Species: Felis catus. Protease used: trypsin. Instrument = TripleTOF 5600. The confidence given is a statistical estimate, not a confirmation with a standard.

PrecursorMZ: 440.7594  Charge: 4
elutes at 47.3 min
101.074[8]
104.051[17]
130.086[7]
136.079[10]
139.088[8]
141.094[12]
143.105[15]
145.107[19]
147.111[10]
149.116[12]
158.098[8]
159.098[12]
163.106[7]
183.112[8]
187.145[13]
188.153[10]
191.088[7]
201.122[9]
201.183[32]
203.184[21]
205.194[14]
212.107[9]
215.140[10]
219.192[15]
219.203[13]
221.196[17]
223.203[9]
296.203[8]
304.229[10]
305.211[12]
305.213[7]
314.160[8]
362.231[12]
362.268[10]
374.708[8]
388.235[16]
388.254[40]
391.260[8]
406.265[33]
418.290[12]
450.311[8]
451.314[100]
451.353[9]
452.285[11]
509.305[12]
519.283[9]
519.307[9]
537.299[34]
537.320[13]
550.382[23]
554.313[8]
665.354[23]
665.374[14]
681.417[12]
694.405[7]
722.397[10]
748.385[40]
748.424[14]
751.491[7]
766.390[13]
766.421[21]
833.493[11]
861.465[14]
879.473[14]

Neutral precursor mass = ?
1759.008 Da, i.e. (m/z − 1.00728) × 4.

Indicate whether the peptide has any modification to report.
Yes. To be listed: an iTRAQ 8-plex tag on the N-terminus and an iTRAQ 8-plex tag on K10.

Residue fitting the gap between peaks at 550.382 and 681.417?
Observed difference: 131.035. Matching residue: methionine (M). Residue mass: 131.040.

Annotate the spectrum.
- 451.314: y1
- 550.382: y2
- 681.417: y3
- 406.265: b1
- 537.299: b2
- 665.354: b3
- 766.421: b4
- 879.473: b5
- 519.283: b2-H2O
- 748.385: b4-H2O
- 861.465: b5-H2O
- 509.305: a2
- 104.051: immonium M
- 305.211: whole tag

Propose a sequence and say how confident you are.
(+304.21)-TMQTLLSMVK(+304.21) (confidence 0.99)